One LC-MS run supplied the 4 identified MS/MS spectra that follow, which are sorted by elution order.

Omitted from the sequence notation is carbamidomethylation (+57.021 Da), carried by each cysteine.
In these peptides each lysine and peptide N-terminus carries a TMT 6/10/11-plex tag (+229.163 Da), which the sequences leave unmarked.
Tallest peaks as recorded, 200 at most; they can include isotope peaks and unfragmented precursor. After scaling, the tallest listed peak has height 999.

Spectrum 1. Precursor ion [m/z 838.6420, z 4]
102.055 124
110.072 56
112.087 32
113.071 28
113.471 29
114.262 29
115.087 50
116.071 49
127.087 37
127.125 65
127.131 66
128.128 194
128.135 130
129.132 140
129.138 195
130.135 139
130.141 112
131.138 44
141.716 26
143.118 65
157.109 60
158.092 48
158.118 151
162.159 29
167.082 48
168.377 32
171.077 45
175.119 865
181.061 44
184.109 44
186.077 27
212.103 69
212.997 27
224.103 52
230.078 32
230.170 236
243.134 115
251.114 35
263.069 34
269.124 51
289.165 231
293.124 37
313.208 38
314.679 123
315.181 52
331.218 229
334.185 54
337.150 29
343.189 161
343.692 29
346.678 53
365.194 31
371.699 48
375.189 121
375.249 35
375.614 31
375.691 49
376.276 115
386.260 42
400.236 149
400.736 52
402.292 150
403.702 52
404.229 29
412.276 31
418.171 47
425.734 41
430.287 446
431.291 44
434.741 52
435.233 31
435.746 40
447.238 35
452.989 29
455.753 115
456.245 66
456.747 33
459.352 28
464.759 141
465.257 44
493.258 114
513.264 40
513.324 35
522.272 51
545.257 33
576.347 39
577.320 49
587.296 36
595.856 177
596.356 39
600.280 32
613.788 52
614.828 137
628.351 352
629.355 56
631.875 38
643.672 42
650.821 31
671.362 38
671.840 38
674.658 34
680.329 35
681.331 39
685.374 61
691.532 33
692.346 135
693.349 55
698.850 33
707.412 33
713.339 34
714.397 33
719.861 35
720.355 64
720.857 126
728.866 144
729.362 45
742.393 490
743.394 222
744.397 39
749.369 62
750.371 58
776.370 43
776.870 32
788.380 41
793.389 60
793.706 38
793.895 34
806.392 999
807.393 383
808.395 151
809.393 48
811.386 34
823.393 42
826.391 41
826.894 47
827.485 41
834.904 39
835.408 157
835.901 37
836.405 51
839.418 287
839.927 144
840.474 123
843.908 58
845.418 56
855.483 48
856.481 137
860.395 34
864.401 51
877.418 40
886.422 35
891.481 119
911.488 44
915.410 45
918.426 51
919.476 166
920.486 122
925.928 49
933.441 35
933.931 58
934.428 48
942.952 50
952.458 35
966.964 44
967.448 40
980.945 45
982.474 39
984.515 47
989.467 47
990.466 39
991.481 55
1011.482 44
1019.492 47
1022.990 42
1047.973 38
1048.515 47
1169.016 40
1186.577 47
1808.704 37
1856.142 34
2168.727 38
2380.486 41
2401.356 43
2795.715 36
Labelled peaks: {"175.12": "y1", "400.24": "y6^2", "464.76": "y7^2", "522.27": "y8^2", "671.84": "y11^2", "728.87": "y12^2", "793.39": "y13^2", "843.91": "y14^2", "1022.99": "y17^2", "331.22": "b1", "430.29": "b2", "577.32": "b3", "692.35": "b4", "749.37": "b5", "806.39": "b6", "919.48": "b7", "1048.52": "b8", "157.11": "y1-H2O", "158.09": "y1-NH3", "313.21": "y2-H2O", "911.49": "y7-NH3", "455.75": "y7-H2O^2", "456.25": "y7-NH3^2", "513.26": "y8-H2O^2", "719.86": "y12-H2O^2", "720.36": "y12-NH3^2", "834.90": "y14-H2O^2", "835.41": "y14-NH3^2", "412.28": "b2-H2O", "513.32": "b3-CH4SO", "628.35": "b4-CH4SO", "685.37": "b5-CH4SO", "742.39": "b6-CH4SO", "788.38": "b6-H2O", "855.48": "b7-CH4SO", "984.52": "b8-CH4SO", "1186.58": "b10-CH4SO", "402.29": "a2", "891.48": "a7", "184.11": "internal-PN-CO", "212.10": "internal-PN", "230.08": "internal-DGG", "243.13": "internal-LE", "263.07": "internal-M[Oxidation]D", "269.12": "internal-GPN", "102.06": "imm. E", "112.09": "imm. R-NH3", "230.17": "whole tag", "127.13": "reporter", "127.13": "reporter", "128.13": "reporter", "128.14": "reporter", "129.13": "reporter", "129.14": "reporter", "130.14": "reporter", "130.14": "reporter", "131.14": "reporter", "400.74": "y6^2 M+1", "431.29": "b2 M+1", "456.75": "y7-NH3^2 M+1", "465.26": "y7^2 M+1", "629.36": "b4-CH4SO M+1", "693.35": "b4 M+1", "729.36": "y12^2 M+1", "743.39": "b6-CH4SO M+1", "744.40": "b6-CH4SO M+2", "750.37": "b5 M+1", "793.90": "y13^2 M+1", "807.39": "b6 M+1", "808.40": "b6 M+2", "809.39": "b6 M+3", "920.49": "b7 M+1"}
Best candidate: TVM[Oxidation]DGGLESDGPNM[Oxidation]TENGLEDESRPQRR
Probability: 99%
Protein match: FMR1 autosomal homolog 2 (Fxr2, A0A991EKZ2)
Species: Mus musculus
Neutral mass: 3350.539 Da
Order taken from the database: S9-G11, P12-M14, G18-E20, S23-R27

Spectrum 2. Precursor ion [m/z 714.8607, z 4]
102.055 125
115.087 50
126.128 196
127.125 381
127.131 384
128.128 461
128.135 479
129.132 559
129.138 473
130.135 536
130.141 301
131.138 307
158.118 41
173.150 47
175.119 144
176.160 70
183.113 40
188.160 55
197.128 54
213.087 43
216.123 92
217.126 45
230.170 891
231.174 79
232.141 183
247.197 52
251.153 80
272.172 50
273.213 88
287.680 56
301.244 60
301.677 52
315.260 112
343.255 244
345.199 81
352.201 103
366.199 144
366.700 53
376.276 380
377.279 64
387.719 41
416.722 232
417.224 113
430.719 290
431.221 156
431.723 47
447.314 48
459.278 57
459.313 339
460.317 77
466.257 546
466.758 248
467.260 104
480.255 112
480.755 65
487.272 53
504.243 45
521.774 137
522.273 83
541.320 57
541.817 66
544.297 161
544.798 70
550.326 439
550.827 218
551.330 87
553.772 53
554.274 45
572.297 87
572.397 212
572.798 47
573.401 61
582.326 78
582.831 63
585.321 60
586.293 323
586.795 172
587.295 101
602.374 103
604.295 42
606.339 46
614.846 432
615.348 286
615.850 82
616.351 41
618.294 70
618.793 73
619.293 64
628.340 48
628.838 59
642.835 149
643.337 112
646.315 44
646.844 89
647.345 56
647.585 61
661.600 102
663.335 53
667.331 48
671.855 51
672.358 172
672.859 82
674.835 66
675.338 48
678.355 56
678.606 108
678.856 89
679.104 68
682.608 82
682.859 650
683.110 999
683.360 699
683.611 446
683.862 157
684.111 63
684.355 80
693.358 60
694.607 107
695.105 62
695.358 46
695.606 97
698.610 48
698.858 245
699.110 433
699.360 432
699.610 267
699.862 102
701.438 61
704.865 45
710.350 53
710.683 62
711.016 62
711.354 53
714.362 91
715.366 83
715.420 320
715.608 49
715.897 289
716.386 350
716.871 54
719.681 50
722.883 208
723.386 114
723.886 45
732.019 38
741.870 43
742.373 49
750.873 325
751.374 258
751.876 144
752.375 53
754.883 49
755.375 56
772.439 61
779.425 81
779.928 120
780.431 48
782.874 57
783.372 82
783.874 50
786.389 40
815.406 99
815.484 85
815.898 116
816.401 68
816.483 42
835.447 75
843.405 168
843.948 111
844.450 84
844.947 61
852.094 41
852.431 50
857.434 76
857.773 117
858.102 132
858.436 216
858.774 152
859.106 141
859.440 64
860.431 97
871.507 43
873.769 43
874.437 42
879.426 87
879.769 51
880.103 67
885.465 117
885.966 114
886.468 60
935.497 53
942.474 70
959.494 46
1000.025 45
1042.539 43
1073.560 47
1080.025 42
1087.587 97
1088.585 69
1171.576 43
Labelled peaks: {"376.28": "y1", "582.33": "y7^2", "646.84": "y8^2", "754.88": "y10^2", "345.20": "b1", "251.15": "b2^2", "301.68": "b3^2", "366.20": "b4^2", "860.43": "b5", "430.72": "b5^2", "959.49": "b6", "480.26": "b6^2", "553.77": "b7^2", "618.29": "b8^2", "674.84": "b9^2", "782.87": "b11^2", "459.31": "y2-CH4SO", "572.40": "y3-CH4SO", "701.44": "y4-CH4SO", "815.48": "y5-CH4SO", "550.33": "y7-CH4SO^2", "614.85": "y8-CH4SO^2", "695.36": "y9-H2O^2", "722.88": "y10-CH4SO^2", "585.32": "b3-NH3", "843.41": "b5-NH3", "942.47": "b6-NH3", "1042.54": "b7-CH4SO", "1171.58": "b8-CH4SO", "698.86": "precursor-CH4SO^4", "710.35": "precursor-H2O^4", "102.06": "imm. E", "230.17": "whole tag", "126.13": "reporter", "127.13": "reporter", "127.13": "reporter", "128.13": "reporter", "128.14": "reporter", "129.13": "reporter", "129.14": "reporter", "130.14": "reporter", "130.14": "reporter", "131.14": "reporter", "231.17": "whole tag M+1", "366.70": "b4^2 M+1", "377.28": "y1 M+1", "431.22": "b5^2 M+1", "431.72": "b5^2 M+2", "460.32": "y2-CH4SO M+1", "480.76": "b6^2 M+1", "550.83": "y7-CH4SO^2 M+1", "551.33": "y7-CH4SO^2 M+2", "554.27": "b7^2 M+1", "573.40": "y3-CH4SO M+1", "582.83": "y7^2 M+1", "615.35": "y8-CH4SO^2 M+1", "615.85": "y8-CH4SO^2 M+2", "616.35": "y8-CH4SO^2 M+3", "618.79": "b8^2 M+1", "619.29": "b8^2 M+2", "647.35": "y8^2 M+1", "675.34": "b9^2 M+1", "699.11": "precursor-CH4SO^4 M+1", "699.36": "precursor-CH4SO^4 M+2", "699.61": "precursor-CH4SO^4 M+3", "723.39": "y10-CH4SO^2 M+1", "723.89": "y10-CH4SO^2 M+2", "783.37": "b11^2 M+1", "783.87": "b11^2 M+2", "816.48": "y5-CH4SO M+1"}
Best candidate: DRTEEVM[Oxidation]ELTDEQRNELM[Oxidation]K
Probability: 90%
Protein match: Ubiquitin carboxyl-terminal hydrolase 47 (Usp47, Q8BY87)
Species: Mus musculus
Neutral mass: 2855.414 Da
Order taken from the database: T10-D11, Q13-M18

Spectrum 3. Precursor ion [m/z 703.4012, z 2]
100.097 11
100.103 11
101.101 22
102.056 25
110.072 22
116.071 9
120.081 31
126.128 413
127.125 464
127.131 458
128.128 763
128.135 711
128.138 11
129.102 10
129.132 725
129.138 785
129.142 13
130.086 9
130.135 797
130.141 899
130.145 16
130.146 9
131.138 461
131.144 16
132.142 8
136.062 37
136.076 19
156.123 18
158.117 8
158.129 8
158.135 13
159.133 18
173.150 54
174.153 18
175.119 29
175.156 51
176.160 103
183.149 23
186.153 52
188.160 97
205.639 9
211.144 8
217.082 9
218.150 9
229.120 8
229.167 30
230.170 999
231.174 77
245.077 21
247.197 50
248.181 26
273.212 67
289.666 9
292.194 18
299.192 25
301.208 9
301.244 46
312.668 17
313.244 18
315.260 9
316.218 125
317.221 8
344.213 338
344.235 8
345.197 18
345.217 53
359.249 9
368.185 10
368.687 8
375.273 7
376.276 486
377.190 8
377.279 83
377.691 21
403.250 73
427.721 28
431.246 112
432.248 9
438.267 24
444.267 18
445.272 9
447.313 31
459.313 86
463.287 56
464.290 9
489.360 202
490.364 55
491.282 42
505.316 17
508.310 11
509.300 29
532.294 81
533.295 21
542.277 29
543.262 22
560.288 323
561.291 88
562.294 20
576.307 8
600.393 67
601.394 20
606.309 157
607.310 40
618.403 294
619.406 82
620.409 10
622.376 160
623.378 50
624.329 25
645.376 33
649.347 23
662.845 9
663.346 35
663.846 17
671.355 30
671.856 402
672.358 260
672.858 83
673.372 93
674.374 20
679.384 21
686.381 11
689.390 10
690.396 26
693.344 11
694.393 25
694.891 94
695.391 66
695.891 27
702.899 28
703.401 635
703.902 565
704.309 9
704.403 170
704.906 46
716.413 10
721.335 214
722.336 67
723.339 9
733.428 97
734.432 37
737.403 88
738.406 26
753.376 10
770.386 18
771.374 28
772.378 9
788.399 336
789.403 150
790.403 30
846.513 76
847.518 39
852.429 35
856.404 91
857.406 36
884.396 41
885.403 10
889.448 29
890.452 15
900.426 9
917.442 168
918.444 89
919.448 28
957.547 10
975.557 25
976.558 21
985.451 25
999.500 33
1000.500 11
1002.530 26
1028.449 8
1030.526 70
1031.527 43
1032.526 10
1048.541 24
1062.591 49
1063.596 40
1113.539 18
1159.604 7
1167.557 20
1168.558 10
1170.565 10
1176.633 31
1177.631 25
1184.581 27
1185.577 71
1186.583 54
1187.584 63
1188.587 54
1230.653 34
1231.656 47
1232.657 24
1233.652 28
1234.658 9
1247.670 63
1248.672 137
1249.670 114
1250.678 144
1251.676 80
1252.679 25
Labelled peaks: {"376.28": "y1", "489.36": "y2", "618.40": "y3", "733.43": "y4", "846.51": "y5", "975.56": "y6", "1062.59": "y7", "344.21": "b1", "431.25": "b2", "560.29": "b3", "673.37": "b4", "788.40": "b5", "917.44": "b6", "1030.53": "b7", "359.25": "y1-NH3", "600.39": "y3-H2O", "957.55": "y6-H2O", "542.28": "b3-H2O", "543.26": "b3-NH3", "770.39": "b5-H2O", "771.37": "b5-NH3", "316.22": "a1", "403.25": "a2", "532.29": "a3", "645.38": "a4", "889.45": "a6", "1002.53": "a7", "694.39": "precursor-H2O^2", "694.89": "precursor-NH3^2", "703.40": "precursor^2", "217.08": "internal-SE", "229.12": "internal-ID", "245.08": "internal-DE", "102.06": "imm. E", "230.17": "whole tag", "126.13": "reporter", "127.13": "reporter", "127.13": "reporter", "128.13": "reporter", "128.14": "reporter", "128.14": "reporter", "129.13": "reporter", "129.14": "reporter", "129.14": "reporter", "130.14": "reporter", "130.14": "reporter", "130.15": "reporter", "130.15": "reporter", "131.14": "reporter", "131.14": "reporter", "132.14": "reporter M+1", "231.17": "whole tag M+1", "317.22": "a1 M+1", "345.22": "b1 M+1", "377.28": "y1 M+1", "432.25": "b2 M+1", "490.36": "y2 M+1", "533.30": "a3 M+1", "561.29": "b3 M+1", "562.29": "b3 M+2", "601.39": "y3-H2O M+1", "619.41": "y3 M+1", "620.41": "y3 M+2", "674.37": "b4 M+1", "695.39": "precursor-NH3^2 M+1", "695.89": "precursor-NH3^2 M+2", "703.90": "precursor^2 M+1", "704.40": "precursor^2 M+2", "704.91": "precursor^2 M+3", "734.43": "y4 M+1", "772.38": "b5-NH3 M+1", "789.40": "b5 M+1", "790.40": "b5 M+2", "847.52": "y5 M+1", "890.45": "a6 M+1", "918.44": "b6 M+1", "919.45": "b6 M+2", "976.56": "y6 M+1", "1031.53": "b7 M+1", "1032.53": "b7 M+2", "1063.60": "y7 M+1"}
Best candidate: NSEIDELK
Probability: 99%
Protein match: Pericentrin (Pcnt, P48725)
Species: Mus musculus
Neutral mass: 1404.788 Da
Order taken from the database: none

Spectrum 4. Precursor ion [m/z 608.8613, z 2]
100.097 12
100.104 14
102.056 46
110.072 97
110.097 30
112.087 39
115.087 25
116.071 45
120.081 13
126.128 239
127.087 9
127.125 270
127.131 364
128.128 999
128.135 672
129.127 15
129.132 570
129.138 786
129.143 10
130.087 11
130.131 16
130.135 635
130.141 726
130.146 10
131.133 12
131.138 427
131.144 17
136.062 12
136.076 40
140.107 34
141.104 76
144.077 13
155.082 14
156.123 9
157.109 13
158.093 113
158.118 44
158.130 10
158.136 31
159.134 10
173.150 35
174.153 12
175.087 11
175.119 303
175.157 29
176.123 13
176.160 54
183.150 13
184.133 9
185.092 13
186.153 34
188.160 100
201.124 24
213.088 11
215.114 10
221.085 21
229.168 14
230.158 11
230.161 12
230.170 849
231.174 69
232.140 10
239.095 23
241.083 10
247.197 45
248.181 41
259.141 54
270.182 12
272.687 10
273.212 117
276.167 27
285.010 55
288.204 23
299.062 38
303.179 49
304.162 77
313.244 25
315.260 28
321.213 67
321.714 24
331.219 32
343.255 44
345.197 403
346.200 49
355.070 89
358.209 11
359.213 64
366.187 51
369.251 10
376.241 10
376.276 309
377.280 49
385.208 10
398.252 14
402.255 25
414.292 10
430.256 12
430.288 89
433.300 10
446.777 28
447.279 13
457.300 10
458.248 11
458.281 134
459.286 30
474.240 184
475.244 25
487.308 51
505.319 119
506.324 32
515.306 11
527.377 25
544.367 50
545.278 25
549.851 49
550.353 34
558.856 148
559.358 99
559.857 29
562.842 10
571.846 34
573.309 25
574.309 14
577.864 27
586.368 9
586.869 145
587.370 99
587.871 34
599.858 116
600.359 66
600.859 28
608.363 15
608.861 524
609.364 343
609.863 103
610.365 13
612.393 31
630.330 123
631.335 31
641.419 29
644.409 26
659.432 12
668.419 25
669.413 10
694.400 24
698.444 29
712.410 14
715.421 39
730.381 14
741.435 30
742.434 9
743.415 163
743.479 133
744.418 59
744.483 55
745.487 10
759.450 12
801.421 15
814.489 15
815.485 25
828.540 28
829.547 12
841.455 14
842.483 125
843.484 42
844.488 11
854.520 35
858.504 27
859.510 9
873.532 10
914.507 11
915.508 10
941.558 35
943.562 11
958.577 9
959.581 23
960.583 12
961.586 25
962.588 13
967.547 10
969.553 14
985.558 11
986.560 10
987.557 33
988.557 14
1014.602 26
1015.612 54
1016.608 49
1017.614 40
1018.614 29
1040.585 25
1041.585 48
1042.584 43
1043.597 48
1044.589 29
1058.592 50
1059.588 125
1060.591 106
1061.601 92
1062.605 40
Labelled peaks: {"175.12": "y1", "276.17": "y2", "644.41": "y6", "743.48": "y7", "858.50": "y8", "359.21": "b1", "474.24": "b2", "573.31": "b3", "630.33": "b4", "743.42": "b5", "842.48": "b6", "941.56": "b7", "157.11": "y1-H2O", "158.09": "y1-NH3", "259.14": "y2-NH3", "358.21": "y3-NH3", "331.22": "a1", "715.42": "a5", "814.49": "a6", "599.86": "precursor-H2O^2", "608.86": "precursor^2", "270.18": "internal-VGL", "369.25": "internal-VGLV", "385.21": "internal-DVGL", "102.06": "imm. E", "112.09": "imm. R-NH3", "230.17": "whole tag", "126.13": "reporter", "127.13": "reporter", "127.13": "reporter", "128.13": "reporter", "128.14": "reporter", "129.13": "reporter", "129.13": "reporter", "129.14": "reporter", "129.14": "reporter", "130.13": "reporter", "130.14": "reporter", "130.14": "reporter", "130.15": "reporter", "131.13": "reporter", "131.14": "reporter", "131.14": "reporter", "176.12": "y1 M+1", "231.17": "whole tag M+1", "475.24": "b2 M+1", "574.31": "b3 M+1", "600.36": "precursor-H2O^2 M+1", "600.86": "precursor-H2O^2 M+2", "609.36": "precursor^2 M+1", "609.86": "precursor^2 M+2", "610.37": "precursor^2 M+3", "631.34": "b4 M+1", "744.42": "b5 M+1", "744.48": "y7 M+1", "745.49": "y7 M+2", "843.48": "b6 M+1", "844.49": "b6 M+2", "859.51": "y8 M+1"}
Best candidate: EDVGLVVTR
Probability: 99%
Protein match: VPS10 domain-containing receptor SorCS2 (Sorcs2, Q9EPR5)
Species: Mus musculus
Neutral mass: 1215.708 Da
Order taken from the database: none
Likely co-fragmented peptide: ELEEALGAR (2+, m/z 608.84): y3 303.18, b4 730.38, b5 801.42, b6 914.51

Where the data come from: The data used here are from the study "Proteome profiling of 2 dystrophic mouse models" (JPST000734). Derived from Mus musculus. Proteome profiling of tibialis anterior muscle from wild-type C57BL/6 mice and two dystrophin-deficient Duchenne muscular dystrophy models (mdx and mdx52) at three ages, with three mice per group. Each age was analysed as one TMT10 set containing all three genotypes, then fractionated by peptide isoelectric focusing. Experimental condition: strain: C57BL/6 background; material: tibialis anterior muscle; health: mixed: healthy and Duchenne muscular dystrophy models; time: 16 weeks of age; multiplexed genotypes: wild type, mdx, mdx52 (3 mice each); fraction: IEF fraction 29. Protease used: trypsin. Mass spectrometer Q Exactive, fragmentation HCD.